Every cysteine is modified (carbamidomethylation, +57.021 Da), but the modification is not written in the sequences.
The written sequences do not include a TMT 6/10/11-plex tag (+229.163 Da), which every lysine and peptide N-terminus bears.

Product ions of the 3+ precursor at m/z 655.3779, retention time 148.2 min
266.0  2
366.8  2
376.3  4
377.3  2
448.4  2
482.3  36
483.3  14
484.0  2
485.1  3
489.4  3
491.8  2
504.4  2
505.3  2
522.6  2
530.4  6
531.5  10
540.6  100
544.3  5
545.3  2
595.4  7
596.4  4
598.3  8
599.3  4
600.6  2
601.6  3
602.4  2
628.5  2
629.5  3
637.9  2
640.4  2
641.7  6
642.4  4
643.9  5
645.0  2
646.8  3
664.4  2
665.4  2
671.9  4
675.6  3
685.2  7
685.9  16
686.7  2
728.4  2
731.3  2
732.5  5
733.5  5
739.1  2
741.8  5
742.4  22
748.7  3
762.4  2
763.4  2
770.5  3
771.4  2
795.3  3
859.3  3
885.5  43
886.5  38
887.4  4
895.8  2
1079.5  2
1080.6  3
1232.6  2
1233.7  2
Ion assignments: y4 = 482.3, y5 +I = 595.4, y6 +H = 732.5, y6²⁺ = 366.8, y7²⁺ +Y = 448.4, y9²⁺ +PS = 540.6, y10²⁺ +D = 598.3, b3 +VTN = 544.3, b5 +IL = 770.5, b6 +D = 885.5, b9 +PSY = 1232.6, y9-H2O²⁺ = 531.5, b4-NH3 = 640.4, a4 = 629.5, y4 M+1 = 483.3, b3 M+1 = 545.3, b9 M+1 = 1233.7
Putative peptide: VTNILDPSYHIPPLR [almost certain]
Modifications: only the fixed ones
Formula: C88[13C]4H147N22[15N]O24
Calculated monoisotopic mass: 1963.1094 Da
Precursor mass error: +1.3 ppm
Share of listed intensity explained: 55%
Backbone bonds with an ion: 7 of 14
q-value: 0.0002
From protein: Transmembrane 7 superfamily member 3 (TM7SF3, Q9NS93)
Location: 528-542
Protein's organism: Homo sapiens
Neutral mass: 1963.112 Da

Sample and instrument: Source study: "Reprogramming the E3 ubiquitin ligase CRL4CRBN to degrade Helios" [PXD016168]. Source species: Homo sapiens. Sample details: run type: fraction series; strain: Jurkat; material: cells; health: T-cell acute lymphoblastic leukemia cell line; time: 4 hours; tmt channels: vehicle (DMSO) x3, ALV1 1 µM, ALV2 1 µM; fraction: 1. Peptides were produced with trypsin as the protease. Acquisition: CID on Orbitrap Fusion Lumos. The fragment scans are low resolution (about ±0.5 m/z).